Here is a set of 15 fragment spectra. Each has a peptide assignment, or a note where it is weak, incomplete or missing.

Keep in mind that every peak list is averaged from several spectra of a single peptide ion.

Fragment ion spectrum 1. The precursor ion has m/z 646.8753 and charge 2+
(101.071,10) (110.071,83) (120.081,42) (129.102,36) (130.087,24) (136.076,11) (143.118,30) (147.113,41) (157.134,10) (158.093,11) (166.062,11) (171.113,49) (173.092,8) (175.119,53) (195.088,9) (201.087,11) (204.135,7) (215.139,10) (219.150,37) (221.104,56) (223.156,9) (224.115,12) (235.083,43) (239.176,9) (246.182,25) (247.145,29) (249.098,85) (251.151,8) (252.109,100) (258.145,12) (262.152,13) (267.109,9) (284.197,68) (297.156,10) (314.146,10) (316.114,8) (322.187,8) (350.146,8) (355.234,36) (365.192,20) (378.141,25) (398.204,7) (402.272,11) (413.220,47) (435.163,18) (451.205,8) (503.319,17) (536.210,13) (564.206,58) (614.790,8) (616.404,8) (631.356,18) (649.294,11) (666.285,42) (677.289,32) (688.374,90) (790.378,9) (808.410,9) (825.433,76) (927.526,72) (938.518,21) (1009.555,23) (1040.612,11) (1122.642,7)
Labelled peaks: [(175.119, "y1"), (262.152, "y2"), (631.356, "y7"), (688.374, "y8"), (825.433, "y9"), (413.220, "y9(2+)"), (938.518, "y10"), (1009.555, "y11"), (1122.642, "y12"), (171.113, "b2"), (284.197, "b3"), (355.234, "b4"), (158.093, "y1-NH3"), (808.410, "y9-NH3"), (143.118, "a2"), (252.109, "internal HGG"), (322.187, "internal AIH"), (365.192, "internal IHGG"), (110.071, "imm(H)")]
Match: AVIAIHGGAGAISR (secure)
Matched intensity: 45%; Species: Escherichia coli; Order taken from the database: A1-V2, G8-I12

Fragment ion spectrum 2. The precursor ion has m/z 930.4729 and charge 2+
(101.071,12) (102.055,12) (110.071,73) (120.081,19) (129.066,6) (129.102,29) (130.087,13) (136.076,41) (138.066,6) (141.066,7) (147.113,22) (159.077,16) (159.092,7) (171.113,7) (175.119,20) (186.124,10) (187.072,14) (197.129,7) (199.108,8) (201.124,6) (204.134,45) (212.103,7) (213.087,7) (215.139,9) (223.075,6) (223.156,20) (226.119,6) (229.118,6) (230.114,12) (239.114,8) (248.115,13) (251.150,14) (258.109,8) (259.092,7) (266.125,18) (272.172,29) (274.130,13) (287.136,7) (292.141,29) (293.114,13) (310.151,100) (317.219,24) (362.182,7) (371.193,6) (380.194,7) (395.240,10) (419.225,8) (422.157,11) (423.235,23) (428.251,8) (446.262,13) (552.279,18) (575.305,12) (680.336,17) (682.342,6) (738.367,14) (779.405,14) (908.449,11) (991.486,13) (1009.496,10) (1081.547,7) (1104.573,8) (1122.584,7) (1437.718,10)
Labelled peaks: [(147.113, "y1"), (204.134, "y2"), (317.219, "y3"), (446.262, "y4"), (575.305, "y5"), (738.367, "y6"), (1081.547, "y9"), (1437.718, "y12"), (310.151, "b3"), (423.235, "b4"), (552.279, "b5"), (680.336, "b6"), (779.405, "b7"), (908.449, "b8"), (1009.496, "b9"), (1122.584, "b10"), (129.102, "y1-H2O"), (130.087, "y1-NH3"), (186.124, "y2-H2O"), (428.251, "y4-H2O"), (292.141, "b3-H2O"), (991.486, "b9-H2O"), (1104.573, "b10-H2O"), (395.240, "a4"), (171.113, "internal LG"), (197.129, "internal TL-H2O"), (201.124, "internal VE-CO"), (215.139, "internal TL"), (223.156, "internal HI-CO"), (229.118, "internal VE"), (230.114, "internal EQ-CO"), (239.114, "internal TH"), (251.150, "internal HI"), (258.109, "internal EQ"), (259.092, "internal EE"), (293.114, "internal YE"), (362.182, "internal HIE-H2O"), (371.193, "internal IEQ"), (380.194, "internal HIE"), (422.157, "internal YEE"), (101.071, "imm(Q)"), (102.055, "imm(E)"), (110.071, "imm(H)"), (136.076, "imm(Y)")]
Match: ATHIEQVETLYEELGK (secure)
Matched intensity: 77%; Species: Escherichia coli; Order taken from the database: A1-H3

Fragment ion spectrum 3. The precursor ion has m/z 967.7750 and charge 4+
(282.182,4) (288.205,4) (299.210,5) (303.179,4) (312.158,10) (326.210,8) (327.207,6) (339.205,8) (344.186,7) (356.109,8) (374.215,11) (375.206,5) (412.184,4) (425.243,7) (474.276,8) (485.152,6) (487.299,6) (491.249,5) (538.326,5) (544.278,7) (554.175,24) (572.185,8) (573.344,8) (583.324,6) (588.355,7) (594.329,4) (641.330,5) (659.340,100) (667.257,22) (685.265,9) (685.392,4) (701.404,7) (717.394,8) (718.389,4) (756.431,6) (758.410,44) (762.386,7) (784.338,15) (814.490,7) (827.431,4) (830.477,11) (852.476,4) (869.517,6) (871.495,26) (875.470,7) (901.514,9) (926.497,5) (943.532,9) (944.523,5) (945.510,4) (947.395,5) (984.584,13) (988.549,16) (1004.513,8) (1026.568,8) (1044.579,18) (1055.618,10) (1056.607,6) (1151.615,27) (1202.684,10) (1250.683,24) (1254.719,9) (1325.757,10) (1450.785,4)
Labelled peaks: [(491.249, "y4"), (659.340, "y6"), (758.410, "y7"), (871.495, "y8"), (984.584, "y9"), (1055.618, "y10"), (1202.684, "y11"), (327.207, "b4"), (474.276, "b5"), (573.344, "b6"), (701.404, "b7"), (814.490, "b8"), (943.532, "b9"), (1044.579, "b10"), (1254.719, "b12"), (1325.757, "b13"), (544.278, "y5-H2O"), (641.330, "y6-H2O"), (926.497, "b9-NH3"), (1026.568, "b10-H2O"), (299.210, "a4"), (282.182, "internal PIA"), (312.158, "internal PVD"), (344.186, "internal LET"), (375.206, "internal FVQ"), (412.184, "internal PADQ"), (425.243, "internal PVDL"), (538.326, "internal PVDLL"), (685.392, "internal PVDLLF"), (944.523, "b9 13C"), (1056.607, "y10 13C")]
Match: AVGVFVQLETPIAFDAIDNQPVDLLFALLVPADQTK (probable)
Matched intensity: 55%; Species: Escherichia coli; Order taken from the database: A1-V4, P11-I12, F14-L25, P31-A32, D33-K36

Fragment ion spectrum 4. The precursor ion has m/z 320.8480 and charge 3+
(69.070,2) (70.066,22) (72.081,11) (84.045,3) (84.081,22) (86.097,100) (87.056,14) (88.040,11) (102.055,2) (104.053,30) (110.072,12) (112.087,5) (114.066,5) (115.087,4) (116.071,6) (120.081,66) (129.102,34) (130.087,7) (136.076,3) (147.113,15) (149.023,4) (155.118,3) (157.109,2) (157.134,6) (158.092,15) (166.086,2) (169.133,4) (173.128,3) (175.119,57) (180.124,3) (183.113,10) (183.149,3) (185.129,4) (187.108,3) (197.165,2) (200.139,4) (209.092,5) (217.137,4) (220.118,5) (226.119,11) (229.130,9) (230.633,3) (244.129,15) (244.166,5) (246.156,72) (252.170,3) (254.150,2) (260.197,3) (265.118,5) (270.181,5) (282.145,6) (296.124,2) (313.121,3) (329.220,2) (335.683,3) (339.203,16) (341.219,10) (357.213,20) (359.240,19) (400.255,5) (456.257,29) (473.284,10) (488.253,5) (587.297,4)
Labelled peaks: [(175.119, "y1"), (246.156, "y2"), (359.240, "y3"), (180.124, "y3(2+)"), (473.284, "y4"), (244.129, "b2"), (357.213, "b3"), (488.253, "b4"), (157.109, "y1-H2O"), (158.092, "y1-NH3"), (229.130, "y2-NH3"), (456.257, "y4-NH3"), (587.297, "y5-NH3"), (226.119, "b2-H2O"), (339.203, "b3-H2O"), (88.040, "a1"), (329.220, "a3"), (157.134, "internal LA-CO"), (185.129, "internal LA"), (84.081, "imm(K-NH3)"), (86.097, "imm(L/I)"), (87.056, "imm(N)"), (104.053, "imm(M)"), (112.087, "imm(R-NH3)")]
Match: DKLMNLAR (secure)
Matched intensity: 61%; Species: Escherichia coli; Order taken from the database: D1-K2

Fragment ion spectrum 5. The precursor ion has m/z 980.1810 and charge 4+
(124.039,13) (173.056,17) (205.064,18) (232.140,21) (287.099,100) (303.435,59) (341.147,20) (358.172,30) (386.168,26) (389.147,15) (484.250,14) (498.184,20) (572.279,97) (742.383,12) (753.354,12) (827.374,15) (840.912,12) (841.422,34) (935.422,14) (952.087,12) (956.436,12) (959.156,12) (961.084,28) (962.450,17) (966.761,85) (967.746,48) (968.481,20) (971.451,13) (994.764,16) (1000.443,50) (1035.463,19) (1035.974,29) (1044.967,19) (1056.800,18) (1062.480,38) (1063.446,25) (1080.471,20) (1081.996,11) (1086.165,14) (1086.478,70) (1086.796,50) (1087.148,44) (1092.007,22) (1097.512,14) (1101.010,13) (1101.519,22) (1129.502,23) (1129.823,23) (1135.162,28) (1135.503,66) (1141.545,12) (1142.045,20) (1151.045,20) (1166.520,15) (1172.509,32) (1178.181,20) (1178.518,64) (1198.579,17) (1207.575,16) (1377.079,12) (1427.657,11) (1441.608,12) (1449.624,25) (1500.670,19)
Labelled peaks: [(935.422, "y8"), (1178.518, "y10"), (1449.624, "y12"), (827.374, "y14(2+)"), (966.761, "y25(3+)"), (1000.443, "y26(3+)"), (1062.480, "y27(3+)"), (1086.165, "y28(3+)"), (1135.162, "y29(3+)"), (1178.181, "y30(3+)"), (173.056, "b2"), (287.099, "b3"), (386.168, "b4"), (498.184, "b5-NH3"), (358.172, "a4"), (1135.503, "y29(3+) 13C")]
Match: DGNVEFAWTPNQNHDFTAGYGFDRQDRDSDSLDK (probable)
Matched intensity: 36%; Species: Escherichia coli; Order taken from the database: D1-G2, P10-Y20, G21-F22, D23-R24, Q25-D26, R27-K34

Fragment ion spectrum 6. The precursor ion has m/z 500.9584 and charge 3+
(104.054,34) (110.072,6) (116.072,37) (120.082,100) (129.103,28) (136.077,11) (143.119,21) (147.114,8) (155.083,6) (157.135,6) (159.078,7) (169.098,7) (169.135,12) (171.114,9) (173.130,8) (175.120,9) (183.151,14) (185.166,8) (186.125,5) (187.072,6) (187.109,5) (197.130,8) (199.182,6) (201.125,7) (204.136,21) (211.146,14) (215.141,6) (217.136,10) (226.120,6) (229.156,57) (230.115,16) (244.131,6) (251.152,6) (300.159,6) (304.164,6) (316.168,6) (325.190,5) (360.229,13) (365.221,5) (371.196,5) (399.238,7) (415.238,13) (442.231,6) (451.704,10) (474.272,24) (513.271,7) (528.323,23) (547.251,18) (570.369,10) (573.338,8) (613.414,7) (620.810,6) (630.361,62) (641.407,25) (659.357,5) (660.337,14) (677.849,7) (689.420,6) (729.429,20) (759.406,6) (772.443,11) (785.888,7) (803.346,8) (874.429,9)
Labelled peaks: [(147.114, "y1"), (204.136, "y2"), (360.229, "y4"), (474.272, "y5"), (573.338, "y6"), (630.361, "y7"), (729.429, "y8"), (365.221, "y8(2+)"), (169.098, "b2"), (316.168, "b3"), (415.238, "b4"), (528.323, "b5"), (641.407, "b6"), (772.443, "b7"), (129.103, "y1-H2O"), (186.125, "y2-H2O"), (187.109, "y2-NH3"), (613.414, "a6"), (570.369, "internal PFVIL"), (104.054, "imm(M)"), (120.082, "imm(F)")]
Match: APFVILMVGVNGVGK (secure)
Matched intensity: 50%; Species: Escherichia coli; Order taken from the database: A1-P2, G12-V13

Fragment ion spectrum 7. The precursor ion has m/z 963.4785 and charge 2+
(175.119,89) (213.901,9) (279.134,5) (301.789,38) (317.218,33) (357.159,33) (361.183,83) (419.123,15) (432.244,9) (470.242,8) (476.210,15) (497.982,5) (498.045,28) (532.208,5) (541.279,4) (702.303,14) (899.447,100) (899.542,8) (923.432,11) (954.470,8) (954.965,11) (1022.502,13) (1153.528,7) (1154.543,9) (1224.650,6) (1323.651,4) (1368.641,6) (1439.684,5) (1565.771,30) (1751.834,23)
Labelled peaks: [(175.119, "y1"), (361.183, "y3"), (476.210, "y4"), (702.303, "y6"), (357.159, "b3"), (470.242, "b4"), (541.279, "b5"), (1224.650, "b11"), (1565.771, "b14"), (1751.834, "b16"), (1368.641, "y12-NH3"), (1439.684, "y13-NH3"), (954.470, "parent-H2O(2+)"), (954.965, "parent-NH3(2+)")]
Match: C(+57.02)PVLAQANTLRPEDADR (probable)
Matched intensity: 53%; Species: Escherichia coli; Order taken from the database: C1-V3, Q6-R11, P12-E13, A15-D16

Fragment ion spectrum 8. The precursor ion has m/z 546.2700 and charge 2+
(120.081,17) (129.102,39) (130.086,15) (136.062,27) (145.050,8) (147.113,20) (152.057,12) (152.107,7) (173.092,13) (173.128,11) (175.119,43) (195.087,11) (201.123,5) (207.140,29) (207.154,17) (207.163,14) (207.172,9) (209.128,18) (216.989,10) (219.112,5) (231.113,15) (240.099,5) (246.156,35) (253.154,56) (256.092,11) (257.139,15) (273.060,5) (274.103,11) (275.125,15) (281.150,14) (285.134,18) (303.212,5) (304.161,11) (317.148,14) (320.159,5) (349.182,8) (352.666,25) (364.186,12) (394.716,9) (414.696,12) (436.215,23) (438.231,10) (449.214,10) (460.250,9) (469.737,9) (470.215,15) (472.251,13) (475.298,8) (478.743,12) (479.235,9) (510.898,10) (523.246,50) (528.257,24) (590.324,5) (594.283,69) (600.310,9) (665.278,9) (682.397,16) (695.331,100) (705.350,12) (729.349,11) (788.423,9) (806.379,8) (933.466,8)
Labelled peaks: [(147.113, "y1"), (303.212, "y2"), (475.298, "y4"), (590.324, "y5"), (705.350, "y6"), (933.466, "y8"), (274.103, "b3"), (129.102, "y1-H2O"), (130.086, "y1-NH3"), (256.092, "b3-H2O")]
Match: ASDLDDATRK (probable)
Matched intensity: 12%; Species: Escherichia coli; Order taken from the database: A1-S2, A7-T8

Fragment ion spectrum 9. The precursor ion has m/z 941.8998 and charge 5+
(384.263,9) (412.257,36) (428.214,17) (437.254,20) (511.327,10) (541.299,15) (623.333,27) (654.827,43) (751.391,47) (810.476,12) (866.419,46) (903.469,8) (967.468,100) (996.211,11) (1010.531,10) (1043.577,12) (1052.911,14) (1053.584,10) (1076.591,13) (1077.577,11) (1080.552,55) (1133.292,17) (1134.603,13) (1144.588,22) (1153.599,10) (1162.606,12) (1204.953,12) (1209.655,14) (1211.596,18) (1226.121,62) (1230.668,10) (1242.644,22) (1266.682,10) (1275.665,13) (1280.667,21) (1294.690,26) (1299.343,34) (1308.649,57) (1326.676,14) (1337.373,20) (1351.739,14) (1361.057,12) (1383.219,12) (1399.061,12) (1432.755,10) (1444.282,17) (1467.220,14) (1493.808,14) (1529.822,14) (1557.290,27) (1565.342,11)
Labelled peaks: [(437.254, "y3"), (623.333, "y4"), (751.391, "y5"), (866.419, "y6"), (967.468, "y7"), (1080.552, "y8"), (1211.596, "y9"), (1308.649, "y10"), (654.827, "y10(2+)"), (903.469, "y15(2+)"), (1226.121, "y21(2+)"), (1557.290, "y27(2+)"), (1204.953, "y31(3+)"), (1242.644, "y32(3+)"), (1299.343, "y34(3+)"), (1399.061, "y37(3+)"), (412.257, "b5"), (511.327, "b6"), (810.476, "b9"), (1133.292, "b33(3+)"), (384.263, "a5")]
Match: AVVAAVDALGLLEEIKPHDLTVPYGDRGGVVIEPMLTDQWYVR (probable)
Matched intensity: 62%; Species: Escherichia coli; Order taken from the database: A1-A5, D7-L9, G10-L11, E13-K16, P17-V22, P23-G28, G29-E33, Y41-R43

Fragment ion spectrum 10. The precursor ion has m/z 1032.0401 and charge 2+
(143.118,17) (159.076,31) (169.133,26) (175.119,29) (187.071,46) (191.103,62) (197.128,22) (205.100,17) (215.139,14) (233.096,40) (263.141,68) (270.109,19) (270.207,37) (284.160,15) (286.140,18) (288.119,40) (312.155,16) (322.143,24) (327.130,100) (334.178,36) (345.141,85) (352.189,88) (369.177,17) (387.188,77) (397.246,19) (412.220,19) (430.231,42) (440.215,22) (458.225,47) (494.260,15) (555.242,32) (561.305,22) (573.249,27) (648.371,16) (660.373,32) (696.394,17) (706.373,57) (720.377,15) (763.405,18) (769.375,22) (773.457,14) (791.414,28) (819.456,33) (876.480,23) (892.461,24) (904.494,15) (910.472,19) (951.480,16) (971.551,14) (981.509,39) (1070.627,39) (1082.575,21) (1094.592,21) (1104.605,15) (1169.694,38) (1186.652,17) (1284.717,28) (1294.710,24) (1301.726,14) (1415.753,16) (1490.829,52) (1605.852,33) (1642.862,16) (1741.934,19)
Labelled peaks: [(191.103, "y2"), (322.143, "y3"), (648.371, "y6"), (763.405, "y7"), (910.472, "y8"), (981.509, "y9"), (1094.592, "y10"), (1294.710, "y12"), (1490.829, "y14"), (1605.852, "y15"), (187.071, "b2"), (288.119, "b3"), (345.141, "b4"), (458.225, "b5"), (573.249, "b6"), (769.375, "b8"), (1082.575, "b11"), (1642.862, "b16"), (1741.934, "b17"), (892.461, "y8-H2O"), (270.109, "b3-H2O"), (327.130, "b4-H2O"), (440.215, "b5-H2O"), (555.242, "b6-H2O"), (951.480, "b10-H2O"), (159.076, "a2"), (430.231, "a5"), (169.133, "internal PV-CO"), (197.128, "internal PV"), (205.100, "internal MT-CO"), (233.096, "internal MT"), (284.160, "internal PVS"), (286.140, "internal GID"), (312.155, "internal DPV"), (387.188, "internal TGID"), (397.246, "internal PVSL")]
Match: DATGIDPVSLIAFDKVVMTA (secure)
Matched intensity: 60%; Species: Escherichia coli; Order taken from the database: D1-A2, P7-V8, S9-L10, K15-V16, T19-A20

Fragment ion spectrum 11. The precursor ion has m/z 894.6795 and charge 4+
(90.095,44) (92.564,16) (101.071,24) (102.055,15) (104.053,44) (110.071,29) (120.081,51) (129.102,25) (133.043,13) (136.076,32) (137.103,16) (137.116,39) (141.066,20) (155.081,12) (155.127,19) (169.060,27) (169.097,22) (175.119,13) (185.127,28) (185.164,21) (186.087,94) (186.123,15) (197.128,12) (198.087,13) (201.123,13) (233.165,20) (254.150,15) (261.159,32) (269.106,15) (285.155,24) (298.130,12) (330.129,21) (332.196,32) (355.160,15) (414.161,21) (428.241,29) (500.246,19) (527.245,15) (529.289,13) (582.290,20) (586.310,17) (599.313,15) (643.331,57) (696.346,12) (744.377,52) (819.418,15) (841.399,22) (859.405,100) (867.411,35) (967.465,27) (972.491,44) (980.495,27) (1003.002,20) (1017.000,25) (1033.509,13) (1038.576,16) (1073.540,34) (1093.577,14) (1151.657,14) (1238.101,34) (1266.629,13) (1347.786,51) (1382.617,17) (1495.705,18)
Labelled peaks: [(186.087, "b2"), (285.155, "b3"), (500.246, "b5"), (599.313, "b6"), (867.411, "b8"), (980.495, "b9"), (1093.577, "b10"), (129.102, "y1-H2O"), (169.060, "b2-NH3"), (355.160, "b4-NH3"), (582.290, "b6-NH3"), (330.129, "internal VDD"), (101.071, "imm(Q)"), (104.053, "imm(M)"), (110.071, "imm(H)"), (133.043, "imm(C(cam))")]
Match: ANVSQVMHIIGDVAGRDC(+57.02)VLVDDM(+15.99)IDTGGTLC(+57.02)K (uncertain)

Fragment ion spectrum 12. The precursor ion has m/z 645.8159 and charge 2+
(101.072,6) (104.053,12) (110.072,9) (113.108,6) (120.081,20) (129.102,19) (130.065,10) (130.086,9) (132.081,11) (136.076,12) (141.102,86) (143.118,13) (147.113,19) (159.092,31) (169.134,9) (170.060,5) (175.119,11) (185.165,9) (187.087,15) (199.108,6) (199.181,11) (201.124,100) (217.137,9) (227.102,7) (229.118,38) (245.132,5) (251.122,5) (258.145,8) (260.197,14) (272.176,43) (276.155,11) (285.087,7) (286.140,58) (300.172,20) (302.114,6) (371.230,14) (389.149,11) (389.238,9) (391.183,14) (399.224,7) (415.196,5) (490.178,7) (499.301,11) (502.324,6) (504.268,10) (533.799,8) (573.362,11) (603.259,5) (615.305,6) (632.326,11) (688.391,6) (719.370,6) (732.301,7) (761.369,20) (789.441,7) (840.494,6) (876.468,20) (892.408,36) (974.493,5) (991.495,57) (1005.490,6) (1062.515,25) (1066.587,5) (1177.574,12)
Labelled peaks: [(147.113, "y1"), (276.155, "y2"), (391.183, "y3"), (504.268, "y4"), (632.326, "y5"), (761.369, "y6"), (892.408, "y7"), (1005.490, "y8"), (1062.515, "y9"), (229.118, "b2"), (286.140, "b3"), (399.224, "b4"), (129.102, "y1-H2O"), (130.086, "y1-NH3"), (615.305, "y5-NH3"), (201.124, "a2"), (258.145, "a3"), (371.230, "a4"), (389.149, "internal MEQ"), (101.072, "imm(Q)"), (104.053, "imm(M)")]
Match: DLGLMEQIDEK (secure)
Matched intensity: 43%; Order taken from the database: D1-L2

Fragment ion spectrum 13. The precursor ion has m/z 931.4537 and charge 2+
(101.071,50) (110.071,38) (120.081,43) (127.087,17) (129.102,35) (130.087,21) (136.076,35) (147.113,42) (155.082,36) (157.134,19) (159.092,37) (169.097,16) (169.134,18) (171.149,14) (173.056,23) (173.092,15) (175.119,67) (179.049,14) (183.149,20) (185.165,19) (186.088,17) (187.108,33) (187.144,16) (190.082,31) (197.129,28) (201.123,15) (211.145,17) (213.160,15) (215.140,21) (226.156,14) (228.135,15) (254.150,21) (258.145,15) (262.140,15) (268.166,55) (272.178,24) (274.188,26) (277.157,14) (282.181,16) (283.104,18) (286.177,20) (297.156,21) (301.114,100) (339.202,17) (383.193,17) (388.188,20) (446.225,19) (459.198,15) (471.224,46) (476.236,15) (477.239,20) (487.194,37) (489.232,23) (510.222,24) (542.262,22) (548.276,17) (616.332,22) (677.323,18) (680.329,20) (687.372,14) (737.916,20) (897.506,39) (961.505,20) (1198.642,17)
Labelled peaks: [(147.113, "y1"), (262.140, "y2"), (510.222, "y4"), (680.329, "y6"), (961.505, "y9"), (173.056, "b2"), (301.114, "b3"), (487.194, "b4"), (129.102, "y1-H2O"), (130.087, "y1-NH3"), (446.225, "y4-CH4SO"), (616.332, "y6-CH4SO"), (687.372, "y7-CH4SO"), (897.506, "y9-CH4SO"), (1198.642, "y12-CH4SO"), (283.104, "b3-H2O"), (459.198, "a4"), (268.166, "internal IAT-H2O"), (282.181, "internal PLA"), (286.177, "internal IAT"), (339.202, "internal PLAG"), (101.071, "imm(Q)"), (159.092, "imm(W)")]
Match: DGQWIATEPLAGLTM(+15.99)DK (secure)
Matched intensity: 42%; Species: Escherichia coli; Order taken from the database: D1-G2, I5-E8, P9-A11, G12-L13, T14-M15

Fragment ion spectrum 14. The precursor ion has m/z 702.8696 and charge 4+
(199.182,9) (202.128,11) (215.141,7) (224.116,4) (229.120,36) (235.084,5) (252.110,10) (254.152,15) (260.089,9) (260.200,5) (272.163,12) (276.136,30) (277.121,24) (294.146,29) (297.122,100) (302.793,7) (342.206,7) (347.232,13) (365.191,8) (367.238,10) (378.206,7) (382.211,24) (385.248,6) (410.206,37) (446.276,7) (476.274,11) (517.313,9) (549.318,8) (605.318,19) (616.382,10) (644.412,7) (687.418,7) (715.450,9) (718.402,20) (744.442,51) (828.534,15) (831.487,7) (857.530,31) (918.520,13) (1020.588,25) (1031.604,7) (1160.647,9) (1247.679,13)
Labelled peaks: [(260.200, "y2"), (347.232, "y3"), (476.274, "y4"), (605.318, "y5"), (718.402, "y6"), (831.487, "y7"), (918.520, "y8"), (1031.604, "y9"), (1160.647, "y10"), (1247.679, "y11"), (229.120, "b2"), (342.206, "b3"), (365.191, "internal LNH")]
Match: DILLNHAWSLFNHSELSLLEESLK (secure)
Matched intensity: 24%; Species: Escherichia coli; Order taken from the database: D1-I2, L4-H13, L23-K24

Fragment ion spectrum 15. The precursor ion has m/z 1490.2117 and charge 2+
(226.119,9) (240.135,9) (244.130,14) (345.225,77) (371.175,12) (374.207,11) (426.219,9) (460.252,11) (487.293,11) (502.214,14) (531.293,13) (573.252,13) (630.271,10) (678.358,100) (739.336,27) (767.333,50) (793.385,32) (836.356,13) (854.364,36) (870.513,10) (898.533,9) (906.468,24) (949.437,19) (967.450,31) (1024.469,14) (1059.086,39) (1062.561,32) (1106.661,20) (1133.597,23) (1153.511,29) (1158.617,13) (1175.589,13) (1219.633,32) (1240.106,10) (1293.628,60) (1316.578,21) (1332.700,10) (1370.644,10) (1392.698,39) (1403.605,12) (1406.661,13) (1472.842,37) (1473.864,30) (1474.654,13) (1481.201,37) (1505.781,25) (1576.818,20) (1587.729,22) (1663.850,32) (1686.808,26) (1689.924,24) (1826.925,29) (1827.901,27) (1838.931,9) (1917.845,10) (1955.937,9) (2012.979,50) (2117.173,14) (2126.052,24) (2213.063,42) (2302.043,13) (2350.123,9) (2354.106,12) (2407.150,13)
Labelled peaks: [(345.225, "y3"), (460.252, "y4"), (531.293, "y5"), (678.358, "y6"), (793.385, "y7"), (906.468, "y8"), (1062.561, "y10"), (1133.597, "y11"), (1293.628, "y12"), (1392.698, "y13"), (1505.781, "y14"), (1576.818, "y15"), (1663.850, "y16"), (1826.925, "y17"), (1955.937, "y18"), (2012.979, "y19"), (2126.052, "y20"), (2213.063, "y21"), (2350.123, "y22"), (1175.589, "y22(2+)"), (2407.150, "y23"), (1370.644, "y26(2+)"), (240.135, "b3"), (371.175, "b4"), (502.214, "b5"), (573.252, "b6"), (630.271, "b7"), (767.333, "b8"), (854.364, "b9"), (967.450, "b10"), (1024.469, "b11"), (1153.511, "b12"), (1316.578, "b13"), (1403.605, "b14"), (1474.654, "b15"), (1587.729, "b16"), (1686.808, "b17"), (1917.845, "b19"), (2302.043, "b23"), (836.356, "b9-H2O"), (949.437, "b10-H2O"), (739.336, "a8"), (1481.201, "parent-H2O(2+)"), (1827.901, "y17 13C")]
Match: APAMMAGHSLGEYSALVC(+57.02)AGVIDFADAVR (secure)
Matched intensity: 77%; Species: Escherichia coli; Order taken from the database: A1-A3, G20-V21, A27-R29

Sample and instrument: Organism(s): Escherichia coli. Fragmented by HCD.